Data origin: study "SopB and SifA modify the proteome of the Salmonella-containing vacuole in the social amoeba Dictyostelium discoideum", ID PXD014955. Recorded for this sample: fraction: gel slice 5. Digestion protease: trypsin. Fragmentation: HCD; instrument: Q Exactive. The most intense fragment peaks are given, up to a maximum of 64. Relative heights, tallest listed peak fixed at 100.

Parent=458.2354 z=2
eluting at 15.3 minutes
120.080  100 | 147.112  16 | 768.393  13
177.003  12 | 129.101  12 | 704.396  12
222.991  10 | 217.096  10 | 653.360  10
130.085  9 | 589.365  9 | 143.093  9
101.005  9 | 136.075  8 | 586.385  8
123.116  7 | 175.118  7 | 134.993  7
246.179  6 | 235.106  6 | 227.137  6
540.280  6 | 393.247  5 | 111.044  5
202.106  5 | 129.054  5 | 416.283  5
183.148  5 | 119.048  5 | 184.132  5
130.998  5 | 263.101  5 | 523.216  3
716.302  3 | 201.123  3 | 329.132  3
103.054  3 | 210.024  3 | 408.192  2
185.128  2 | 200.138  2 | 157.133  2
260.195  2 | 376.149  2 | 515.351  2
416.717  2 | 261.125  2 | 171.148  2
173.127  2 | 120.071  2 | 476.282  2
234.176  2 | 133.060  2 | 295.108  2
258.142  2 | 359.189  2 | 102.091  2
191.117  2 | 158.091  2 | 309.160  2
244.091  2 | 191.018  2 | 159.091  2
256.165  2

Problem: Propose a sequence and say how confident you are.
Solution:
#1 FDLM[Oxidation]FVK - 0.99

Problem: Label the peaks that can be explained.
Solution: y(1) at 147.112, y(2) at 246.179, y(3) at 393.247, y(4) at 540.280, y(5) at 653.360, y(6) at 768.393, b(2) at 263.101, b(4) at 523.216, y(1)-H2O at 129.101, y(1)-NH3 at 130.085, y(4)-CH4SO at 476.282, y(5)-CH4SO at 589.365, y(6)-CH4SO at 704.396, a(2) at 235.106, internal-LM[Oxidation] at 261.125, internal-M[Oxidation]F at 295.108, internal-DLM[Oxidation] at 376.149, internal-LM[Oxidation]F at 408.192, immonium F at 120.080

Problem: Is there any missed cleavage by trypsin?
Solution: Zero missed sites.

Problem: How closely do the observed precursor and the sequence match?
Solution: Calculated m/z 458.2359 implies an error of -1.0 ppm.